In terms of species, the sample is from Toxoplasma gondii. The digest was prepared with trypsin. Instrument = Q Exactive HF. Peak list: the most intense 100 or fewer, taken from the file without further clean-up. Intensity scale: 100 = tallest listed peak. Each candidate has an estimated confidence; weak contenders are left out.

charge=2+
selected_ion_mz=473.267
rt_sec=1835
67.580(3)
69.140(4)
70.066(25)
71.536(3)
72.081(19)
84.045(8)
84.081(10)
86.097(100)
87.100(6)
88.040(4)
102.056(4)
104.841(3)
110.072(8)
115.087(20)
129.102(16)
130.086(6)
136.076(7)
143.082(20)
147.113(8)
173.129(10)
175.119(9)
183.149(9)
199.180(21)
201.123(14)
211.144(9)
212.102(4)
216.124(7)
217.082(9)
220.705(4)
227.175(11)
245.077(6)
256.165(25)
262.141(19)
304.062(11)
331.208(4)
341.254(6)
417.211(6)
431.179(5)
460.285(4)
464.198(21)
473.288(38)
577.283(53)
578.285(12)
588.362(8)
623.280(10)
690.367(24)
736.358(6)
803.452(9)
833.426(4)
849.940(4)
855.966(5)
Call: AALILSDDK
Conf.: near certain
Modifications: none | Chemical formula: C41H72N10O15 | Share of listed intensity explained: 62% | Bonds covered: 6 of 8 | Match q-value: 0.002 | Protein match: Ribosomal protein RPP1 (RPP1, A0A125YWZ2) | Position in protein: 83-91 | Organism: Toxoplasma gondii | Neutral mass: 944.519 Da
What each peak is: 86.097 (immonium L/I), 577.283 (y5), 256.165 (b3), 690.367 (y6), 464.198 (y4), 199.180 (int. LI-28), 143.082 (b2), 115.087 (a2), 262.141 (y2), 129.102 (y1-18), 201.123 (int. LS), 578.285 (y5 isotope), 227.175 (int. LI), 84.081 (immonium K-17), 173.129 (int. LS-28), 803.452 (y7), 147.113 (y1), 130.086 (y1-17), 87.100 (immonium L/I isotope), 431.179 (int. LSDD), 88.040 (immonium D)